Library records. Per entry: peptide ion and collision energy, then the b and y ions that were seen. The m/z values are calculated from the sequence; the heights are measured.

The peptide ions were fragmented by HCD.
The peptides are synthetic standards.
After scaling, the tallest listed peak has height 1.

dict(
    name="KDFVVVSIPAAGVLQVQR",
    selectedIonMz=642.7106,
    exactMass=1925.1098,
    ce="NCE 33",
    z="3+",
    m_z=np.array([175.119, 244.129, 303.178, 322.198, 391.198, 402.246, 435.761, 490.266, 493.289, 519.806, 530.305, 589.334, 592.837, 688.403, 742.457, 775.435, 799.478, 870.516, 888.519, 941.553, 1038.605, 1184.667]),
    intensity=np.array([0.49, 0.12, 0.17, 0.09, 0.08, 0.38, 0.16, 0.26, 0.08, 0.98, 0.79, 0.36, 0.08, 0.27, 0.21, 0.50, 1.00, 0.87, 0.69, 0.30, 0.72, 0.22]),
    ann=["y1", "b2", "y2", "y5(2+)", "b3", "y3", "y8(2+)", "b4", "b9(2+)", "y10(2+)", "y4", "b5", "b12(2+)", "b6", "y6", "b7", "y7", "y8", "b8", "y9", "y10", "b12"]
)

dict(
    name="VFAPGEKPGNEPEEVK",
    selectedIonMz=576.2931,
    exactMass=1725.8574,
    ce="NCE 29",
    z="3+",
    m_z=np.array([147.113, 246.181, 247.144, 318.181, 375.224, 563.780, 563.791, 601.319, 656.823, 705.349, 740.868, 814.402, 998.479]),
    intensity=np.array([0.25, 0.09, 0.66, 0.15, 0.05, 0.06, 0.06, 0.15, 0.11, 1.00, 0.48, 0.14, 0.29]),
    ann=["y1", "y2", "b2", "b3", "y3", "b11(2+)", "y10(2+)", "y5", "y12(2+)", "y13(2+)", "y14(2+)", "y15(2+)", "y9"]
)

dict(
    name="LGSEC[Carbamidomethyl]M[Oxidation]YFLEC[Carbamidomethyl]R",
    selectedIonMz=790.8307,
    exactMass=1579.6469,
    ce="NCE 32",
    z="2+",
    m_z=np.array([171.113, 175.119, 258.145, 335.150, 464.192, 577.276, 597.741, 724.345, 887.408, 1034.443, 1194.474]),
    intensity=np.array([0.28, 0.31, 0.14, 0.70, 0.73, 0.87, 0.11, 0.92, 1.00, 0.28, 0.24]),
    ann=["b2", "y1", "b3", "y2", "y3", "y4", "y8(2+)", "y5", "y6", "y7", "y8"]
)

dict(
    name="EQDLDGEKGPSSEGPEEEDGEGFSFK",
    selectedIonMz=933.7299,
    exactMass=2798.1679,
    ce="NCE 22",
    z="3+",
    m_z=np.array([147.113, 258.108, 373.135, 381.213, 585.303, 685.791, 714.302, 715.307, 771.367, 778.823, 822.339, 828.355, 886.394, 942.892, 1006.940, 1015.437, 1099.972, 1144.479, 1157.485, 1214.027, 1271.541, 1370.575, 1372.586, 1427.596, 1429.608]),
    intensity=np.array([0.10, 0.24, 0.11, 0.24, 0.22, 1.00, 0.93, 0.14, 0.43, 0.17, 0.16, 0.15, 0.34, 0.19, 0.21, 0.49, 0.45, 0.26, 0.57, 0.16, 0.62, 0.22, 0.27, 0.25, 0.17]),
    ann=["y1", "b2", "b3", "y3", "y5", "y12(2+)", "y13(2+)", "b14(2+)", "y7", "y14(2+)", "y15(2+)", "b16(2+)", "y8", "y18(2+)", "y19(2+)", "y9", "y21(2+)", "y10", "y22(2+)", "y23(2+)", "y24(2+)", "y12", "b13", "y13", "b14"]
)

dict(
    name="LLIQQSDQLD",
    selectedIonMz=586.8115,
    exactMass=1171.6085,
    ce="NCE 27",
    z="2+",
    m_z=np.array([134.045, 227.175, 247.129, 340.259, 375.187, 468.318, 577.246, 596.377, 683.409, 705.305, 798.436, 833.364, 926.494, 1039.578]),
    intensity=np.array([0.46, 0.61, 1.00, 0.22, 0.07, 0.30, 0.04, 0.28, 0.11, 0.06, 0.36, 0.10, 0.97, 0.05]),
    ann=["y1", "b2", "y2", "b3", "y3", "b4", "y5", "b5", "b6", "y6", "b7", "y7", "b8", "b9"]
)

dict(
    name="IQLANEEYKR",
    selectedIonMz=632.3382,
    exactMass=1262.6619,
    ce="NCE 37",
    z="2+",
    m_z=np.array([175.119, 242.150, 303.214, 355.234, 362.685, 419.706, 426.271, 455.225, 466.277, 511.767, 575.796, 595.320, 724.362, 838.405, 909.442, 1022.527, 1150.585]),
    intensity=np.array([0.34, 0.82, 0.05, 0.11, 0.01, 0.05, 0.01, 0.06, 0.17, 0.04, 0.02, 0.20, 0.15, 0.36, 0.73, 1.00, 0.08]),
    ann=["y1", "b2", "y2", "b3", "y5(2+)", "y6(2+)", "b4", "y7(2+)", "y3", "y8(2+)", "y9(2+)", "y4", "y5", "y6", "y7", "y8", "y9"]
)

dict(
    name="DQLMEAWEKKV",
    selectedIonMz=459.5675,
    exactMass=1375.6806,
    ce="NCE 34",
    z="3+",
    m_z=np.array([118.086, 187.642, 244.093, 246.181, 252.163, 345.203, 357.177, 374.276, 380.721, 445.243, 488.217, 503.319, 510.763, 567.305, 689.398, 760.435, 889.478, 1020.518]),
    intensity=np.array([0.17, 0.01, 1.00, 0.41, 0.01, 0.11, 0.11, 0.35, 0.25, 0.22, 0.01, 0.16, 0.46, 0.16, 0.17, 0.19, 0.19, 0.06]),
    ann=["y1", "y3(2+)", "b2", "y2", "y4(2+)", "y5(2+)", "b3", "y3", "y6(2+)", "y7(2+)", "b4", "y4", "y8(2+)", "y9(2+)", "y5", "y6", "y7", "y8"]
)

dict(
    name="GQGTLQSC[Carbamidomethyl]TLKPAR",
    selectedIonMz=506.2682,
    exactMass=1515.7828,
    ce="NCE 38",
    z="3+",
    m_z=np.array([172.108, 175.119, 186.087, 236.156, 243.109, 246.156, 292.698, 343.209, 344.156, 423.237, 457.241, 466.753, 471.304, 530.782, 584.388, 587.324, 637.848, 666.359, 685.436, 845.466, 932.498, 1060.557, 1173.641]),
    intensity=np.array([0.01, 0.22, 0.37, 0.01, 0.06, 0.03, 0.01, 1.00, 0.01, 0.10, 0.01, 0.35, 0.43, 0.19, 0.27, 0.12, 0.03, 0.06, 0.31, 0.25, 0.60, 0.19, 0.03]),
    ann=["y3(2+)", "y1", "b2", "y4(2+)", "b3", "y2", "y5(2+)", "y3", "b4", "y7(2+)", "b5", "y8(2+)", "y4", "y9(2+)", "y5", "y10(2+)", "y11(2+)", "y12(2+)", "y6", "y7", "y8", "y9", "y10"]
)

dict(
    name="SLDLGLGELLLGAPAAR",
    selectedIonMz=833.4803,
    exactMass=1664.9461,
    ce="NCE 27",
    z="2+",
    m_z=np.array([175.119, 201.123, 246.156, 316.150, 317.193, 414.246, 429.234, 485.283, 486.256, 542.305, 590.856, 599.340, 619.367, 655.389, 675.909, 733.422, 768.473, 785.404, 881.557, 898.488, 1010.599, 1011.572, 1067.621, 1124.656, 1180.705, 1181.678, 1237.726, 1252.715, 1350.810, 1465.837]),
    intensity=np.array([0.04, 0.10, 0.03, 0.36, 0.01, 0.64, 0.06, 0.23, 0.19, 1.00, 0.01, 0.12, 0.01, 0.56, 0.04, 0.01, 0.38, 0.11, 0.27, 0.13, 0.15, 0.12, 0.66, 0.05, 0.13, 0.06, 0.31, 0.03, 0.02, 0.03]),
    ann=["y1", "b2", "y2", "b3", "y3", "y4", "b4", "y5", "b5", "y6", "y12(2+)", "b6", "y13(2+)", "y7", "y14(2+)", "y15(2+)", "y8", "b8", "y9", "b9", "y10", "b10", "y11", "b11", "y12", "b12", "y13", "b13", "y14", "y15"]
)